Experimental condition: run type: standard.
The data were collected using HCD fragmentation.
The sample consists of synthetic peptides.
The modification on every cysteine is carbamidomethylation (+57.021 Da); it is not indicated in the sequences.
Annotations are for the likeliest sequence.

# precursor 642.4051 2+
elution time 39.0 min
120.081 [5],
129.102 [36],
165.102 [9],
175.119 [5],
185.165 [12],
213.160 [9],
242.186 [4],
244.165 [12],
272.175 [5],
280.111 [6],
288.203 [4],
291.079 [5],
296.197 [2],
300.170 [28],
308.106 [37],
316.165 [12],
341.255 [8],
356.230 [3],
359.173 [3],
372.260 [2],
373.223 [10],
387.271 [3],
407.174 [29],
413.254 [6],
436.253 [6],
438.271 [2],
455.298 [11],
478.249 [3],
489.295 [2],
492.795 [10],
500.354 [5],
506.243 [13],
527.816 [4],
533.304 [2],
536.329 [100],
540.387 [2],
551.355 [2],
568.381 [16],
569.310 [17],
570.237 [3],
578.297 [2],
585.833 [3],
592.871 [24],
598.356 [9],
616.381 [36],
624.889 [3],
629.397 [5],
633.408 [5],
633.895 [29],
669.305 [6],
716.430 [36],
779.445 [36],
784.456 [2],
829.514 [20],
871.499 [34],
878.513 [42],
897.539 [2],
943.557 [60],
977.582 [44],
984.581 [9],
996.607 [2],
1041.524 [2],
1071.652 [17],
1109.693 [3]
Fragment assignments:
536.329,y9++
943.557,y8
716.430,y6
633.895,prec-NH3++
592.871,y10++
829.514,y7
1071.652,y9
568.381,b5
185.165,a2
455.298,b4
213.160,b2
341.255,b3
500.354,y4
175.119,y1
629.397,y5
242.186,LK internal
527.816,y9-NH3++
288.203,y2
387.271,y3
356.230,LKN internal
1109.693,b10
784.456,b7
540.387,a5
551.355,b5-NH3
996.607,b9
897.539,b8
438.271,b4-NH3
Match: VLKNISELVIR, 99%
Chemical formula: C58H106N16O16
Theoretical neutral mass: 1282.7973 Da
Precursor error: -1.3 ppm
Backbone bonds with an ion: 10 of 10
Observed mass: 1282.796 Da